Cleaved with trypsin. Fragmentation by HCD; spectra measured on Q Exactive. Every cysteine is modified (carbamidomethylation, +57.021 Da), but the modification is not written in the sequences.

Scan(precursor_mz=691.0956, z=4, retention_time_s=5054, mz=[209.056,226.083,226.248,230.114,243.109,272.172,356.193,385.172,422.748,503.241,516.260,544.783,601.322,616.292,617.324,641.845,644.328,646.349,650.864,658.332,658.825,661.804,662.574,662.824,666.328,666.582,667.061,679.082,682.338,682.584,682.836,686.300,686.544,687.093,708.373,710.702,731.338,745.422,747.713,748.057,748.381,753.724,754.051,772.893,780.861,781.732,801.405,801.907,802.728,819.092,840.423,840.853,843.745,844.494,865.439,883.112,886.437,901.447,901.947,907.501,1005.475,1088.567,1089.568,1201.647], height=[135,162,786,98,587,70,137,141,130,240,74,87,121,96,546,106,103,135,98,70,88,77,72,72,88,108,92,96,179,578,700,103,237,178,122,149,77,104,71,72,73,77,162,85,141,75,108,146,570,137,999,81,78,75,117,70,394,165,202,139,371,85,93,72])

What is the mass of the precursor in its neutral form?
The value is 2760.353 Da, the product of (m/z − 1.00728) and 4.

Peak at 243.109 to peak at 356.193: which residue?
The interval measures 113.084 and matches leucine or isoleucine (L/I), residue mass 113.084.

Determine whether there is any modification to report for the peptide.
Yes. Modification entry: oxidation on M4.

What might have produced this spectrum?
NQLM(ox)ESLKAEGEDVIEDVKPTGQSK
P(correct): 99%
Next best: none

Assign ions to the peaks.
y6 617.324
y7 745.422
y8 844.494
y8++ 422.748
y10 1088.567
y10++ 544.783
y11 1201.647
y11++ 601.322
y12++ 650.864
y13++ 708.373
y14++ 772.893
y15++ 801.405
y17++ 901.447
y20+++ 710.702
y21+++ 753.724
y22+++ 802.728
y23+++ 840.423
y24+++ 883.112
b2 243.109
b3 356.193
b9++ 516.260
b13++ 731.338
b14++ 780.861
y5-NH3 503.241
y12-H2O++ 641.845
b2-NH3 226.083
y21+++ M+1 754.051
y15++ M+1 801.907
y17++ M+1 901.947
y10 M+1 1089.568

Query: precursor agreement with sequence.
Error in ppm: +1.6 (calculated m/z 691.0945).

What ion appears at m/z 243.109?
You are looking at b2 at m/z 243.109, which corresponds to the first 2 residues (NQ), charge 1+.